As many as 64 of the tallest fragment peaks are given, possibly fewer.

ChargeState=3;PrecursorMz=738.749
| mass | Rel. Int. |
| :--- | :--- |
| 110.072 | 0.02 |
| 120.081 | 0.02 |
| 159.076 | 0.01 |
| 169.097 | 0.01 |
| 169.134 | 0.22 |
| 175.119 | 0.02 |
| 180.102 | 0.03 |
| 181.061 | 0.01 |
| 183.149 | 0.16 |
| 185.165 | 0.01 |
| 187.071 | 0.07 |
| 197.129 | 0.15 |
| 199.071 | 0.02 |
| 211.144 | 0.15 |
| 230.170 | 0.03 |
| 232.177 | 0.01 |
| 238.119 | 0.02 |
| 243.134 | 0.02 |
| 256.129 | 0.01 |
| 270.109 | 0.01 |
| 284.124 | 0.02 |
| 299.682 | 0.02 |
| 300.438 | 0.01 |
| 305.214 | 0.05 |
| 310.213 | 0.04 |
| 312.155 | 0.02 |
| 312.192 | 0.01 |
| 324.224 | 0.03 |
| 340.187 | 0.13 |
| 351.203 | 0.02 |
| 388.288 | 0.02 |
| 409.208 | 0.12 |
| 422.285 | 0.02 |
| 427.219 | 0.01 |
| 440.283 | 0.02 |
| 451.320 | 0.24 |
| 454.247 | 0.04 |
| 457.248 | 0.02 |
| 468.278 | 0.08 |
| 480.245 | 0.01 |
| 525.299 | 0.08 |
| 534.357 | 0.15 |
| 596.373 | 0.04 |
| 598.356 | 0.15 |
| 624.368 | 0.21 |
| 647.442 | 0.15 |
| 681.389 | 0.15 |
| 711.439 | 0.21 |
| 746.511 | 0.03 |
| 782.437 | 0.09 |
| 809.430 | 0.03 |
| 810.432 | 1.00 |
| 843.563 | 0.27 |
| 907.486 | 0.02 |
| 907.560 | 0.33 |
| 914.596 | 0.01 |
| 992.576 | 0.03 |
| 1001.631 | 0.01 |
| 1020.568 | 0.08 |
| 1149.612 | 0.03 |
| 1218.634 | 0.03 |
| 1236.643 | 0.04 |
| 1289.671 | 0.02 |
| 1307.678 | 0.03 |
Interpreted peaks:
- 451.320: y1 +K(+304.21)
- 598.356: y2 +M(+15.99)
- 299.682: y2²⁺
- 711.439: y3 +L
- 907.560: y5 +PV
- 468.278: b1 +(+304.21)-Y
- 525.299: b2 +G
- 624.368: b3 +V
- 681.389: b4 +G
- 810.432: b5 +E
- 907.486: b6 +P
- 1020.568: b7 +L
- 1149.612: b8 +E
- 1236.643: b9 +S
- 1307.678: b10 +A
- 534.357: y2-CH4SO
- 647.442: y3-CH4SO
- 746.511: y4-CH4SO
- 843.563: y5-CH4SO
- 914.596: y6-CH4SO
- 1001.631: y7-CH4SO
- 1218.634: b9-H2O
- 1289.671: b10-H2O
- 440.283: a1
- 596.373: a3
- 782.437: a5
- 992.576: a7
- 159.076: int(SA)
- 169.097: int(AP)
- 169.134: int(PV-CO)
- 183.149: int(PL-CO)
- 187.071: int(GE)
- 197.129: int(PV)
- 211.144: int(PL)
- 238.119: int(SAP-H2O)
- 243.134: int(LE)
- 256.129: int(SAP)
- 284.124: int(GEP)
- 310.213: int(PVL)
- 340.187: int(EPL)
- 427.219: int(PLES)
- 457.248: int(PVLM(+15.99))
- 305.214: cleaved tag
Peptide call: (+304.21)-YGVGEPLESAPVLM(+15.99)K(+304.21) (confidence 99%)
Modified residues: a TMTpro tag on the N-terminus, oxidation on M14 and a TMTpro tag on K15
Calculated monoisotopic mass: 2213.2263 Da
Matched intensity: 90%
From protein: Titin (TTN, Q8WZ42)
Species: Homo sapiens
Order taken from the database: P11-V12

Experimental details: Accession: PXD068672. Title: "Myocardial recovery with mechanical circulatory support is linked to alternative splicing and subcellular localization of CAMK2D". The sample material stems from Homo sapiens. Sample details: material: left ventricular myocardium. Enzyme used for proteolysis: trypsin. Instrument: Q Exactive HF-X. The peak lists were processed by MaxQuant, which moves fragments of known charge to their 1+ m/z.